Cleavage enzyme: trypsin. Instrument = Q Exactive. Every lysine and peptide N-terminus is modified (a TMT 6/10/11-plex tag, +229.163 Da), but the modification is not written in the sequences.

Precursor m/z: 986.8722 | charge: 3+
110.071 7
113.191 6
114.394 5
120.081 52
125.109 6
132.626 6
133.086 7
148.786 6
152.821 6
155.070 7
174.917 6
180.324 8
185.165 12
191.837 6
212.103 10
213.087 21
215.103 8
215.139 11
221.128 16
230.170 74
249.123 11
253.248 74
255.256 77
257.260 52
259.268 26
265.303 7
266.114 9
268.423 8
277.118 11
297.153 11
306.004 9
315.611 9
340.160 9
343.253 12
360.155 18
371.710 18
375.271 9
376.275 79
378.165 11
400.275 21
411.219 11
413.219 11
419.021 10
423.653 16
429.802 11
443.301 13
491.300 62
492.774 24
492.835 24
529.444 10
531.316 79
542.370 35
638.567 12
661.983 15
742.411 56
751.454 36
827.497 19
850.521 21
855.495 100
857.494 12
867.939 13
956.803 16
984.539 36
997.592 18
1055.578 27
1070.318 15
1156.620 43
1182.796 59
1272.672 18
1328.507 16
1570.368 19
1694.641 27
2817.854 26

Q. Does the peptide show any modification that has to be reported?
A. None.

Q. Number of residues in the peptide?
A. 22 residues long.

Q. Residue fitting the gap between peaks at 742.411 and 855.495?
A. Spacing 113.084 -> leucine or isoleucine (L/I), residue mass 113.084.

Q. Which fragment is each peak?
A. 855.495 -> b6; 531.316 -> b3; 376.275 -> y1; 230.170 -> tag ion; 491.300 -> y2; 742.411 -> b5; 120.081 -> immonium F; 1156.620 -> b9; 984.539 -> b7; 751.454 -> y4; 1055.578 -> b8; 850.521 -> y5; 400.275 -> b2; 827.497 -> a6; 997.592 -> y6; 360.155 -> internal TFE-H2O; 343.253 -> b1; 378.165 -> internal TFE

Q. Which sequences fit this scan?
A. IGMPNLEATFETLVDTFVFLDK (very high)

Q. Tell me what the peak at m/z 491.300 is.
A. The ion at m/z 491.300 is y2, corresponding to the last 2 residues (DK), charge 1+.

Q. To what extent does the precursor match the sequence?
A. The calculated m/z comes out at 986.8695, for an error of +2.8 ppm.

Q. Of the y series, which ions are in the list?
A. y1, y2, y4, y5 and y6.